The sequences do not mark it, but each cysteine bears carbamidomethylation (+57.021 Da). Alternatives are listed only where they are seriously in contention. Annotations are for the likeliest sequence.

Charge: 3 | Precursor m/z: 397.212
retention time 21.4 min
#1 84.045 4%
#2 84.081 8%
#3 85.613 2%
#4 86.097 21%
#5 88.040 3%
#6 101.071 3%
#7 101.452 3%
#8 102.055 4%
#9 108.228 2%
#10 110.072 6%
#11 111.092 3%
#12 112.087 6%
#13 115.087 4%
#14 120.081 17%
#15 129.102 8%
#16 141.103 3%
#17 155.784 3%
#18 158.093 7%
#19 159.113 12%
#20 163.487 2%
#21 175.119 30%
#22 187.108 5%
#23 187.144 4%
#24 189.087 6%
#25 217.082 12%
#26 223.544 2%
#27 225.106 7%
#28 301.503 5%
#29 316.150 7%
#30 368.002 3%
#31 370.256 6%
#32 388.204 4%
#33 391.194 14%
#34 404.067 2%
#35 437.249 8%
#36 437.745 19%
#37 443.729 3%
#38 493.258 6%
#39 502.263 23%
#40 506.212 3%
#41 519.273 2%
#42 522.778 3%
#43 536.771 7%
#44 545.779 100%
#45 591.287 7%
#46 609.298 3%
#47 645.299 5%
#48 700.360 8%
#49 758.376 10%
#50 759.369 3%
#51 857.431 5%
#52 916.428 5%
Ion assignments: 175.119 y1 +R, 391.194 y3 +SE, 388.204 y6++ +LRD, 437.745 y7++ +V, 502.263 y8++ +E, 545.779 y9++ +S, 187.108 b2 +VS, 316.150 b3 +E, 158.093 y1-NH3, 645.299 y5-NH3, 758.376 y6-NH3, 493.258 y8-H2O++, 536.771 y9-H2O++, 159.113 a2, 189.087 int SE-CO, 217.082 int SE, 84.045 imm E-H2O, 86.097 imm L/I, 88.040 imm D, 102.055 imm E, 112.087 imm R-NH3
Assignment: VSEVLRDSER
Probability: 99%
Modified residues: none
Matched intensity: 68%

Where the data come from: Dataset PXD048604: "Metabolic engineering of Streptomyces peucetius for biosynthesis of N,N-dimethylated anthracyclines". Sample species: Streptomyces peucetius subsp. caesius. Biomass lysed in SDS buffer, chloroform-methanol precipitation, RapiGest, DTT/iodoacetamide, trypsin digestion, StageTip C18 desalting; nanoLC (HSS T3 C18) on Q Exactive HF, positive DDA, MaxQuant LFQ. The proteins had been digested by trypsin. Acquisition details: instrument Q Exactive HF, fragmentation HCD.